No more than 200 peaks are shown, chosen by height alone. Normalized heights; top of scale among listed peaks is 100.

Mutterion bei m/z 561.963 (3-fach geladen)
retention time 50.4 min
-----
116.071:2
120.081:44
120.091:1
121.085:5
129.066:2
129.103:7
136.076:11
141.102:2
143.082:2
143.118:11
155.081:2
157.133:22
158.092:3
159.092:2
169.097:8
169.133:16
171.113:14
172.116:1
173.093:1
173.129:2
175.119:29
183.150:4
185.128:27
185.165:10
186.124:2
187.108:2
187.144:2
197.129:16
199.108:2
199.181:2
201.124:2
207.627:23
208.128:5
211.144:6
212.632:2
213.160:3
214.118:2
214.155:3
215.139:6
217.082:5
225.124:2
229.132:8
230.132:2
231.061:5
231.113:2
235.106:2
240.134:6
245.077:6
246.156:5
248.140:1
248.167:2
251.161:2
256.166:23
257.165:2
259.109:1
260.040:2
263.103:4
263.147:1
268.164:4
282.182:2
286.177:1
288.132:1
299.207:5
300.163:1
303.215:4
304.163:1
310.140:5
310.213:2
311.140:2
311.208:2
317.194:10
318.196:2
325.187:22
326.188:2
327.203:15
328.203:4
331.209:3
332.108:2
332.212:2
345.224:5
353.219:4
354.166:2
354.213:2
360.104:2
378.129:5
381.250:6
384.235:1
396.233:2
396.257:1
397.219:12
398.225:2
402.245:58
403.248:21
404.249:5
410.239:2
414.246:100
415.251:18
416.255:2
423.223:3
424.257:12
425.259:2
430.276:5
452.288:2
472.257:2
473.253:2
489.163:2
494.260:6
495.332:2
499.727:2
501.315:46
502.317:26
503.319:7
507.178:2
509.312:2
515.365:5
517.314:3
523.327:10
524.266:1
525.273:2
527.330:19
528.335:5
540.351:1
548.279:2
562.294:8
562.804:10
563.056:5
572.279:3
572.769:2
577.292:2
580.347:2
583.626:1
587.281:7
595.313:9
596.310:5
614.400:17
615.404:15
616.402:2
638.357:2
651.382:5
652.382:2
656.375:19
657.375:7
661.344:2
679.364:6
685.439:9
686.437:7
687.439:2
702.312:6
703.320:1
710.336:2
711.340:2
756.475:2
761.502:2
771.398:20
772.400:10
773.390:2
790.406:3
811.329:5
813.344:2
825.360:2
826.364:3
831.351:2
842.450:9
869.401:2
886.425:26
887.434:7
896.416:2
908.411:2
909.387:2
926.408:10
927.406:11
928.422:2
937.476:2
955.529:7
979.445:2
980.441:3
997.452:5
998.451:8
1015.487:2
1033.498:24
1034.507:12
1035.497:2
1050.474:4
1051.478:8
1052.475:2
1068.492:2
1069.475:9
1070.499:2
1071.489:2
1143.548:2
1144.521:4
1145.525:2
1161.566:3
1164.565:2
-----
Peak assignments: 175.119 y1 +R, 246.156 y2 +A, 317.194 y3 +A, 414.246 y4 +P, 207.627 y4^2, 527.330 y5 +L, 656.375 y6 +E, 771.398 y7 +D, 886.425 y8 +D, 1033.498 y9 +F, 524.266 y15^3, 185.128 b2 +LA, 256.166 b3 +A, 327.203 b4 +A, 424.257 b5 +P, 523.327 b6 +V, 651.382 b7 +Q, 158.092 y1-NH3, 229.132 y2-NH3, 396.233 y4-H2O, 397.219 y4-NH3, 638.357 y6-H2O, 869.401 y8-NH3, 1015.487 y9-H2O, 1143.548 y10-H2O, 1144.521 y10-NH3, 572.279 y10-H2O^2, 572.769 y10-NH3^2, 157.133 a2, 299.207 a4, 495.332 a6, 141.102 internal AP-CO, 143.082 internal AA, 169.097 internal AP, 169.133 internal PV-CO, 183.150 internal LP-CO, 197.129 internal PV, 211.144 internal LP, 214.118 internal AAA, 217.082 internal DE-CO, 231.061 internal DD, 235.106 internal FD-CO, 240.134 internal AAP, 245.077 internal DE, 263.103 internal FD, 268.164 internal APV, 282.182 internal LPA, 325.187 internal PVQ, 353.219 internal LPAA, 360.104 internal DDE, 378.129 internal FDD, 472.257 internal PVQF, 587.281 internal PVQFD, 702.312 internal PVQFDD, 120.081 imm(F), 121.085 imm(F) 13C, 208.128 y4^2 13C, 318.196 y3 13C, 326.188 internal PVQ 13C, 328.203 b4 13C, 398.225 y4-NH3 13C, 415.251 y4 13C, 416.255 y4 13C2, 425.259 b5 13C, 528.335 y5 13C, 652.382 b7 13C, 657.375 y6 13C, 703.320 internal PVQFDD 13C, 772.400 y7 13C, 887.434 y8 13C, 1034.507 y9 13C, 1145.525 y10-NH3 13C
Candidate: LAAAPVQFDDELPAAR
Chance of being right: 0.99
Theoretical neutral mass: 1682.8628 Da | Protein's organism: Frankia alni | Neutral mass: 1682.867 Da | Order not shown by the fragments: none

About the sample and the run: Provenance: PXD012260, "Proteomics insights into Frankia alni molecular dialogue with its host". The sample was prepared from Frankia alni ACN14a. Conditions of this sample: strain: ACN14a. The enzyme used for digestion was trypsin. Recorded on Q Exactive.